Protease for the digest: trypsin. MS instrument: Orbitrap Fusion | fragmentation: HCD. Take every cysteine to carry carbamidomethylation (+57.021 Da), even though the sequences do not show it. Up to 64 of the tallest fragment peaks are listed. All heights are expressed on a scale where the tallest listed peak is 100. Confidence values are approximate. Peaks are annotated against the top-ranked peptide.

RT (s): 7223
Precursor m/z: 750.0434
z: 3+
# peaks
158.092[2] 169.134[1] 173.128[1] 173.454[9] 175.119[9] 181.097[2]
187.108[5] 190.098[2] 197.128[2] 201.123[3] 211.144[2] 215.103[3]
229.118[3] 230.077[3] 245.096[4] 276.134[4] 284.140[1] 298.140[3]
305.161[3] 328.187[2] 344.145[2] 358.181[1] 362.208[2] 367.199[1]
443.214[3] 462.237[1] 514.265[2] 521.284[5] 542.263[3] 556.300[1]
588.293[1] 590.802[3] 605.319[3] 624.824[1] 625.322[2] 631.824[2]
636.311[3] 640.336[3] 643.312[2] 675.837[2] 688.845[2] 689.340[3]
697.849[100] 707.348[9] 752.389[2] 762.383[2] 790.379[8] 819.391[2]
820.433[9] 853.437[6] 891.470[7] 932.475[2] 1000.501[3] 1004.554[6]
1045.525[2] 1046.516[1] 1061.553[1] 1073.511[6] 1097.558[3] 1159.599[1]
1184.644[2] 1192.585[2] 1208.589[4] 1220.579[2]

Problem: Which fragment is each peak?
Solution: 175.12 y1, 521.28 y4, 636.31 y5, 707.35 y6, 820.43 y7, 891.47 y8, 1004.55 y9, 624.82 y11^2, 215.10 b2, 328.19 b3, 443.21 b4, 556.30 b5, 158.09 y1-NH3, 689.34 y6-H2O, 1184.64 y11-CH4SO, 625.32 b6-H2O, 187.11 a2, 344.15 internal-DID, 358.18 internal-PM(ox)L

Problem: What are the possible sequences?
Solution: VDIDLSIEDPM(ox)LALADQFAR (0.99)

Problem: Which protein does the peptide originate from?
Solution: 2-hydroxyglutaryl-CoA dehydratase D-component (hgdB, D5RC19), residues 272 to 291.

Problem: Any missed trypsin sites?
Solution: None present.

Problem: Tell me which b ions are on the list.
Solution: b2, b3, b4 and b5.

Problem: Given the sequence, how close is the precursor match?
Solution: The computed m/z is 750.0437; the error is therefore -0.4 ppm.